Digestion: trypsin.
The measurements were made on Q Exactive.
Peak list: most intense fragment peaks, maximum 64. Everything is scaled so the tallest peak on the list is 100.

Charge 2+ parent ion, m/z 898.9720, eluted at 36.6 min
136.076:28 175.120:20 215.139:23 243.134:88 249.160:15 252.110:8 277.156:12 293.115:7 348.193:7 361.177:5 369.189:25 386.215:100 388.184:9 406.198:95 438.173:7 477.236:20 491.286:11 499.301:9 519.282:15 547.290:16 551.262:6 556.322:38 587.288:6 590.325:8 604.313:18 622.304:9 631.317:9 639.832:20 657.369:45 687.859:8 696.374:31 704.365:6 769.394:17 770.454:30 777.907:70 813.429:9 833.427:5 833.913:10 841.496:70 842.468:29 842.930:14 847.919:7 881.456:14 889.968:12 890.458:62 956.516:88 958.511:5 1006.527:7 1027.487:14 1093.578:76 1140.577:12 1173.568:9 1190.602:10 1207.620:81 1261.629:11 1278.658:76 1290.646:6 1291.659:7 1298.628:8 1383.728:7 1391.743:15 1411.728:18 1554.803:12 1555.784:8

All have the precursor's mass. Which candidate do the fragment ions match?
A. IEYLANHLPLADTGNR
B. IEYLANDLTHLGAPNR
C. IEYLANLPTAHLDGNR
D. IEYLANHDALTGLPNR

Answer: D

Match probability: 99%
Peaks accounted for: {"y3": 386.215, "b3": 406.198, "b2": 243.134, "y9": 956.516, "y11": 1207.620, "y12": 1278.658, "y10": 1093.578, "y14++": 777.907, "y8": 841.496, "precursor-NH3++": 890.458, "y6": 657.369, "y5": 556.322, "y13++": 696.374, "y7": 770.454, "immonium Y": 136.076, "y3-NH3": 369.189, "a2": 215.139, "y12++": 639.832, "int. EYLA": 477.236, "y1": 175.120, "y11++": 604.313, "b13": 1411.728, "y14-NH3++": 769.394, "y10++": 547.290, "y13": 1391.743, "b4": 519.282, "int. YL-CO": 249.160, "b9": 1027.487, "b10": 1140.577, "precursor-H2O++": 889.968, "int. YL": 277.156, "y14": 1554.803, "a4": 491.286, "y12-NH3": 1261.629, "y11-NH3": 1190.602, "y15-NH3++": 833.913, "b3-H2O": 388.184, "y12-NH3++": 631.317, "y4": 499.301, "y13-NH3++": 687.859, "b5": 590.325, "int. NH": 252.110, "int. ANHD": 438.173, "int. YLA": 348.193, "int. EY": 293.115, "a13": 1383.728, "b6": 704.365, "y15-H2O++": 833.427}